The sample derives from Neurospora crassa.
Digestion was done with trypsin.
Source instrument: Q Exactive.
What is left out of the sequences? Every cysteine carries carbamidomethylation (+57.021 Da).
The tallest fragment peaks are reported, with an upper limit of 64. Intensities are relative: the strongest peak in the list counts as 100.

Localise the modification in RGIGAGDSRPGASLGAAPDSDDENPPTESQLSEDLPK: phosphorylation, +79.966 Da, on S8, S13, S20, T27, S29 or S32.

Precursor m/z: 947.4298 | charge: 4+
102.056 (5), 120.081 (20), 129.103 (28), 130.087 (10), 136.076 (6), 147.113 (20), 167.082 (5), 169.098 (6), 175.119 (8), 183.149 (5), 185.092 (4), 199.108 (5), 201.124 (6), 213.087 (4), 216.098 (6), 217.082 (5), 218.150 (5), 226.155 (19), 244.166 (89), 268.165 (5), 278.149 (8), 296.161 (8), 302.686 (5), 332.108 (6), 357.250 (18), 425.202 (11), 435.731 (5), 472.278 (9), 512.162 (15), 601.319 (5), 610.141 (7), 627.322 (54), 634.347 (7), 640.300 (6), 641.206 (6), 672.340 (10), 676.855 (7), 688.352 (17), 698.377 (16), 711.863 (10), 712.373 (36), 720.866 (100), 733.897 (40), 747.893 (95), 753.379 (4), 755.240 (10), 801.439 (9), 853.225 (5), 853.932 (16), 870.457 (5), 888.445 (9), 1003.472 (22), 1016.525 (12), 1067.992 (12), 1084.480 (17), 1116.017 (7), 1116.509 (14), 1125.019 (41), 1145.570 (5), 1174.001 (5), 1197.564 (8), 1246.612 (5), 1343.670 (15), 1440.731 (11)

Checked against b_16++ at 712.373, b_17++ at 747.893 and b_19++ at 853.932: S20 fits, no fit for S13. What is seen for y_13++ at 720.866, y_12 at 1343.670 and y_13 at 1440.731 fits S20 and does not fit T27. The site that agrees with y_13++ at 720.866, y_9 at 1016.525 and y_12 at 1343.670 is S20 and not S29. The position is S20, as in RGIGAGDSRPGASLGAAPDS(ph)DDENPPTESQLSEDLPK.

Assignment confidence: secure
Fragment matches:
y_1 +K 147.113
y_2 +P 244.166
y_3 +L 357.250
y_4 +D 472.278
y_5 +E 601.319
y_6 +S 688.352
y_7 +L 801.439
y_9 +SQ 1016.525
y_10 +E 1145.570
y_11 +T 1246.612
y_12 +P 1343.670
y_12++ 672.340
y_13 +P 1440.731
y_13++ 720.866
b_7 627.322
b_9 +SR 870.457
b_9++ 435.731
b_15++ 676.855
b_16++ +A 712.373
b_17++ +A 747.893
b_19++ +PD 853.932
b_24++ 1174.001
y_1-H2O 129.103
y_1-NH3 130.087
y_2-H2O 226.155
y_13-H2O++ 711.863
b_20-H3PO4++ 888.445
b_22-H3PO4++ 1003.472
b_23-H3PO4++ 1067.992
b_24-H3PO4++ 1125.019
int(AP) 169.098
int(PD-CO) 185.092
int(PT) 199.108
int(SL) 201.124
int(PD) 213.087
int(SQ) 216.098
int(ES) 217.082
int(PPT-H2O) 278.149
int(PPT) 296.161
int(SED) 332.108
int(PPTE) 425.202
int(PDS(ph)DD) 610.141
Imm-E 102.056